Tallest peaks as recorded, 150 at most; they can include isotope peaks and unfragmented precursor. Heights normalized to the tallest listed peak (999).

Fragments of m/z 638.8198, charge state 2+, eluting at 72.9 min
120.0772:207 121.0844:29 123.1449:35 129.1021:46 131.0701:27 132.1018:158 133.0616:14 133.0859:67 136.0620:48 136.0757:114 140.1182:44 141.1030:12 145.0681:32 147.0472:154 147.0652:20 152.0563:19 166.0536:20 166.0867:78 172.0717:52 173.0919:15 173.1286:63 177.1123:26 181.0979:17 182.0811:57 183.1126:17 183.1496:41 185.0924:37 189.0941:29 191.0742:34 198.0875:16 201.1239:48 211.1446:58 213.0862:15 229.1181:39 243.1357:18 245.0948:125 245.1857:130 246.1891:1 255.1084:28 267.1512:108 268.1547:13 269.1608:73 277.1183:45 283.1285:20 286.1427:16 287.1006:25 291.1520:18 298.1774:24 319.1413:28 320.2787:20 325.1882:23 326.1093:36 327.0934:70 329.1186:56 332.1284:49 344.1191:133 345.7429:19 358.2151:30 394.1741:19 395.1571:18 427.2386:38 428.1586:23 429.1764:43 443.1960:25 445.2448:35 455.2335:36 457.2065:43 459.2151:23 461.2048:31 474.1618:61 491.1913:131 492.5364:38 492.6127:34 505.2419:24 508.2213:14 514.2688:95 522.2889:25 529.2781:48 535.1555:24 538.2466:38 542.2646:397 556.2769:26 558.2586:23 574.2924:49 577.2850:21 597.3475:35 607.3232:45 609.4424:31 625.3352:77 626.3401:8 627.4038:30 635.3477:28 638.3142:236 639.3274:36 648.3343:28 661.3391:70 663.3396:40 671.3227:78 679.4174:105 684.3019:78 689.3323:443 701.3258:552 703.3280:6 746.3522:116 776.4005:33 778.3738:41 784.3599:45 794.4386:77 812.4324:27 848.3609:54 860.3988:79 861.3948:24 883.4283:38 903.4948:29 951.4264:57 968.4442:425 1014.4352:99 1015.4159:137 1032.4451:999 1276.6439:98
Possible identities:
  SPM(+15.99)PLFGNGDIL [very strong]
PTMs: oxidation on M3
Chemical formula: C57H89N13O18S
Intensity explained: 44%
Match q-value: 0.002
Precursor neutral mass: 1275.625 Da
Explained peaks: 132.1018 y1, 185.0924 b2, 245.1857 y2, 246.1891 y2 iso1, 287.1006 internal NGD, 319.1413 internal FGN, 332.1284 b3, 344.1191 internal GNGD, 358.2151 internal PLF, 429.1764 b4, 455.2335 internal PM(+15.99)PL, 514.2688 a5, 529.2781 internal PLFGN, 542.2646 b5, 625.3352 b6-CH4SO, 626.3401 b6-CH4SO iso1, 661.3391 a6, 671.3227 b6-H2O, 689.3323 b6, 746.3522 b7, 860.3988 b8, 861.3948 b8 iso1, 968.4442 b10-CH4SO, 1014.4352 b10-H2O, 1015.4159 b10-NH3, 1032.4451 b10

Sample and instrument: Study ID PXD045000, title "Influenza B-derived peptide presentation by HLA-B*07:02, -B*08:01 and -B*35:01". This sample is of Homo sapiens origin. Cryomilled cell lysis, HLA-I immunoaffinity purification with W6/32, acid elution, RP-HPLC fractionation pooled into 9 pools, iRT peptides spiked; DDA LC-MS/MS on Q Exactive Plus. Sample conditions: strain: C1R.B*35:01; material: B-lymphoblastoid cells; genotype: transfected with HLA-B*35:01; treatment: uninfected; extract: HLA class I peptides immunopurified with W6/32 antibody; fraction: pool 3. Digestion enzyme: none used.